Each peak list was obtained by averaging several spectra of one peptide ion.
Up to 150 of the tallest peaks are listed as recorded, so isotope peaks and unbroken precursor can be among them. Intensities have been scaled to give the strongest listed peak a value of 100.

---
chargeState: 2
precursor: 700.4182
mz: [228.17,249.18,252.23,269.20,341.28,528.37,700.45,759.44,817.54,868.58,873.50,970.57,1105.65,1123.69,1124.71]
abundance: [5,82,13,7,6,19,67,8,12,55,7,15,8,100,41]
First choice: LYGPTGIGIL[+6.0201]YVK
Confidence: 0.90
Modified residues: a heavy SILAC label on L10
Fragment annotation: 528.37: y4+, 868.58: y8+, 1123.69: y11+, 759.44: b8+, 228.17: y2-H2O+, 1105.65: y11-H2O+, 249.18: a2+, 1124.71: y11+ isotope

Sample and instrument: The sample analysed here came from Escherichia coli. Fragmentation | HCD. Fragment m/z values are accurate only to about 0.5.